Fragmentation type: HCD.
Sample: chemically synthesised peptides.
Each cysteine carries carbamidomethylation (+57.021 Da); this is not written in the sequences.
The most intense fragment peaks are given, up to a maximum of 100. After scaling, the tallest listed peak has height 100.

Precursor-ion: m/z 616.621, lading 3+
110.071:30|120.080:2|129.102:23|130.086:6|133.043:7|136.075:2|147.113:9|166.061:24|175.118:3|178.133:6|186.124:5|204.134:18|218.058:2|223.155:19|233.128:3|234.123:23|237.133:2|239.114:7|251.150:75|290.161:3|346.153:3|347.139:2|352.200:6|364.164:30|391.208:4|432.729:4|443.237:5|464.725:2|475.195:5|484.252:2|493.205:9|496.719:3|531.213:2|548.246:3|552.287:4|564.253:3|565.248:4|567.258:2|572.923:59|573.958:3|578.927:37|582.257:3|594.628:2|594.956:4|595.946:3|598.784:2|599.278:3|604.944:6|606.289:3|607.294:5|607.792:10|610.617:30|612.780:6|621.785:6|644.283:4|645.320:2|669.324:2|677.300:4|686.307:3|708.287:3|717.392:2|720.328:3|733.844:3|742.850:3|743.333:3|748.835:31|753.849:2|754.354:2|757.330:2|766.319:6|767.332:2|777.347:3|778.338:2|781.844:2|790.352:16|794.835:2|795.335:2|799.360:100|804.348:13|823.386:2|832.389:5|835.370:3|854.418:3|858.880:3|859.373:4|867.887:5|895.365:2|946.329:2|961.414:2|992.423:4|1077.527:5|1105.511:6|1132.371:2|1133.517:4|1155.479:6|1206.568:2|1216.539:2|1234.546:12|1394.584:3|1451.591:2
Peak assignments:
147.113 y1
204.134 y2
364.164 y3
493.205 y4
606.289 y5
766.319 y6
895.365 y7
1155.479 y9
720.328 y11^2
748.835 y12^2
799.360 y13^2
867.887 y14^2
578.927 y14^3
251.150 b2
352.200 b3
621.785 b10^2
742.850 b12^2
129.102 y1-H2O
130.086 y1-NH3
186.124 y2-H2O
346.153 y3-H2O
347.139 y3-NH3
475.195 y4-H2O
790.352 y13-H2O^2
858.880 y14-H2O^2
859.373 y14-NH3^2
391.208 b4-H2O
612.780 b10-H2O^2
669.324 b11-H2O^2
733.844 b12-H2O^2
223.155 a2
610.617 parent-H2O^3
218.058 internal-CG
239.114 internal-HT
443.237 internal-TGQR
110.071 Imm-H
133.043 Imm-C(cam)
136.075 Imm-Y
Putative peptide: LHTGQRPYECIECGK
Certainty: 99%
Mods: only the fixed ones
Calculated monoisotopic mass: 1846.8454 Da
Bonds covered: 12 of 14
Measured neutral mass: 1846.841 Da
Order not shown by the fragments: Q5-R6, P7-Y8